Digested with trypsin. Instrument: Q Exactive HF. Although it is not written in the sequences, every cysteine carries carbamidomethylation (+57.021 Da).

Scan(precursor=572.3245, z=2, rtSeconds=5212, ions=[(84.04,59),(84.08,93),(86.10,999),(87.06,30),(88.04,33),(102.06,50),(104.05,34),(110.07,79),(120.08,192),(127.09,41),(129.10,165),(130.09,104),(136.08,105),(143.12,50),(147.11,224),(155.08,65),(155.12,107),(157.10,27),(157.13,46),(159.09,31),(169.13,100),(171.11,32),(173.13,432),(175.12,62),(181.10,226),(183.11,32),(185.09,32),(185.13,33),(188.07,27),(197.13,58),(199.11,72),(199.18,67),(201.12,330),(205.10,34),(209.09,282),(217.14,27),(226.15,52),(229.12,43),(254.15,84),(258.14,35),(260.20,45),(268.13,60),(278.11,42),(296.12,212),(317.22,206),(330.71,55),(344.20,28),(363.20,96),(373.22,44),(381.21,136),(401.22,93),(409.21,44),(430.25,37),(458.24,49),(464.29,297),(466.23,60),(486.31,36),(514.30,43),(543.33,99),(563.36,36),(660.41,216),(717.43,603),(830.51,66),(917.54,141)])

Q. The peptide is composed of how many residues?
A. It has 11 residues.

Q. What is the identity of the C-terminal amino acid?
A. It is lysine (K).

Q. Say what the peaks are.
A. 147.11 (y1 +K) | 260.20 (y2 +I) | 317.22 (y3 +G) | 464.29 (y4 +F) | 563.36 (y5 +V) | 660.41 (y6 +P) | 330.71 (y6 2+) | 717.43 (y7 +G) | 830.51 (y8 +L) | 917.54 (y9 +S) | 129.10 (y1-H2O) | 130.09 (y1-NH3) | 209.09 (b2-H2O) | 296.12 (b3-H2O) | 409.21 (b4-H2O) | 466.23 (b5-H2O) | 102.06 (a1) | 199.11 (a2) | 127.09 (GP-CO internal) | 143.12 (LG-CO internal) | 155.08 (GP internal) | 157.10 (PS-CO internal) | 169.13 (PV-CO internal) | 171.11 (LG internal) | 173.13 (SL-CO internal) | 183.11 (SL-H2O internal) | 185.09 (PS internal) | 197.13 (PV internal) | 201.12 (SL internal) | 205.10 (FG internal) | 254.15 (GPV internal) | 258.14 (SLG internal) | 344.20 (PVF internal) | 401.22 (GPVF internal) | 514.30 (PVFGI internal) | 84.04 (imm. E-H2O) | 84.08 (imm. K-NH3) | 86.10 (imm. L/I) | 120.08 (imm. F)

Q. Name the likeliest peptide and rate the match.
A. EPSLGPVFGIK
Confidence in the match: 99%

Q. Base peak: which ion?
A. mz=86.10; ion=imm. L/I; description=the immonium ion of leucine or isoleucine

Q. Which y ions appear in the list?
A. y1, y2, y3, y4, y5, y6, y7, y8 and y9.

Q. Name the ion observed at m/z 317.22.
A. m/z 317.22 is due to y3, that is, the last 3 residues (GIK), charge 1+.

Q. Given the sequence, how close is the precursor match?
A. That is an error of +0.8 ppm, since the calculated m/z is 572.3241.